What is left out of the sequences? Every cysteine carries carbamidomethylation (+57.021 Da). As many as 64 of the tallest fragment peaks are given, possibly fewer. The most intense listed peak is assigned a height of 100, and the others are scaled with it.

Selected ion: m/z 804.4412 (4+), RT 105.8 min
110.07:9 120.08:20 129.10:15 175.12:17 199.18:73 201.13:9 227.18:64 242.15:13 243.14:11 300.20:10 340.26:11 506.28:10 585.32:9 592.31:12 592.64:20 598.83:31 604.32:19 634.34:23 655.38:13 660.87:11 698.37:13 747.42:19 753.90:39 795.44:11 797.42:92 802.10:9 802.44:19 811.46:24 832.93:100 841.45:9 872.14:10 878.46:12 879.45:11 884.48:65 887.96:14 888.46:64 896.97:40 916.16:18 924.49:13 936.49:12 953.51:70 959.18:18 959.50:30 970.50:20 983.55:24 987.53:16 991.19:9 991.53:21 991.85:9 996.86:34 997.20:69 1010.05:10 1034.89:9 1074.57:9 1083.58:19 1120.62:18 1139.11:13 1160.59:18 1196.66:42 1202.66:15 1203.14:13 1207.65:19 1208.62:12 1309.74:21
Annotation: 175.12 -> y1 | 506.28 -> y4 | 634.34 -> y5 | 747.42 -> y6 | 884.48 -> y7 | 983.55 -> y8 | 1120.62 -> y9 | 1207.65 -> y10 | 604.32 -> y10²⁺ | 660.87 -> y11²⁺ | 753.90 -> y13²⁺ | 797.42 -> y14²⁺ | 832.93 -> y15²⁺ | 896.97 -> y16²⁺ | 953.51 -> y17²⁺ | 1010.05 -> y18²⁺ | 1074.57 -> y19²⁺ | 1202.66 -> y21²⁺ | 802.10 -> y21³⁺ | 916.16 -> y24³⁺ | 959.18 -> y25³⁺ | 996.86 -> y26³⁺ | 227.18 -> b2 | 340.26 -> b3 | 811.46 -> b7 | 1196.66 -> b10 | 598.83 -> b10²⁺ | 1309.74 -> b11 | 655.38 -> b11²⁺ | 887.96 -> y16-H2O²⁺ | 888.46 -> y16-NH3²⁺ | 199.18 -> a2 | 201.13 -> internal LS | 242.15 -> internal LQ | 243.14 -> internal LE | 110.07 -> H immonium | 802.44 -> y21³⁺ iso1 | 997.20 -> y26³⁺ iso1
Likeliest peptide: LLLEDQVKQEILQASGELSHVHIQSMLR - high, 99%
Modifications: none; Mass error: +5.5 ppm; Explained intensity: 76%; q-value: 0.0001; Neutral mass: 3213.736 Da; Order not fixed by the main ion series: D5-V7, K8-Q9, G16-E17, S25-L27

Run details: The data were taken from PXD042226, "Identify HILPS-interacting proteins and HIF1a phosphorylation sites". This sample is of Homo sapiens origin. Conditions of this sample: material: RNA pull-down eluate; treatment: bait: biotinylated sense HILPS RNA. Proteolysis was carried out with trypsin. Tandem mass spectra were obtained on Q Exactive by means of HCD fragmentation.